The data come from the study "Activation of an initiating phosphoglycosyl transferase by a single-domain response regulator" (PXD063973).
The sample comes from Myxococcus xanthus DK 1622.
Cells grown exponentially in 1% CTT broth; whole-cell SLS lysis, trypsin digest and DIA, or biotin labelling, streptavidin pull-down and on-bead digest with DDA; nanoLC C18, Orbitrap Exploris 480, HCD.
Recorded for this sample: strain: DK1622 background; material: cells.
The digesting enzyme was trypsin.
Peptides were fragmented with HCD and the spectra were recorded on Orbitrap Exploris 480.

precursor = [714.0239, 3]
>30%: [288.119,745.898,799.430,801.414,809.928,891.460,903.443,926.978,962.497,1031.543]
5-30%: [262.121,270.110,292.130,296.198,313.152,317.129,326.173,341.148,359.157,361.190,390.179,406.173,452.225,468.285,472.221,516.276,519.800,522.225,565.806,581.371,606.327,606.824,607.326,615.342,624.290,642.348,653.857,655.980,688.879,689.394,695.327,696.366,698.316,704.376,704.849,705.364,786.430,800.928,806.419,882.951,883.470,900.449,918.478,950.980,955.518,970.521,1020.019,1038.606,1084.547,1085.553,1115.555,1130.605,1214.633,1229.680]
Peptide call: TDAAYQNFVVKPNAQNFGR (confident)
Modifications: none; Chemical formula: C95H142N28O29; Theoretical neutral mass: 2139.0498 Da; Mass error: +0.1 ppm; Matched intensity: 65%; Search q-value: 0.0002; Protein: Lipoprotein (MXAN_7089, Q1CWM1); Residues: 74-92; Species: Myxococcus xanthus; Specificity: one end was not made by the enzyme; Order not shown by the fragments: P12-R19
Peak annotations: 262.121 (int NF); 270.110 (b3-H2O); 288.119 (b3); 292.130 (int YQ); 341.148 (b4-H2O); 359.157 (b4); 361.190 (int NFV); 390.179 (int QNF); 406.173 (int YQN); 452.225 (y8(2+)); 516.276 (y9(2+)); 522.225 (b5); 565.806 (y10(2+)); 606.824 (y11-NH3(2+)); 615.342 (y11(2+)); 688.879 (y12(2+)); 745.898 (y13(2+)); 801.414 (y14-NH3(2+)); 809.928 (y14(2+)); 882.951 (y15-NH3(2+)); 891.460 (y15(2+)); 903.443 (y8); 926.978 (y16(2+)); 962.497 (y17(2+)); 1020.019 (y18(2+)); 1031.543 (y9); 1130.605 (y10); 1229.680 (y11)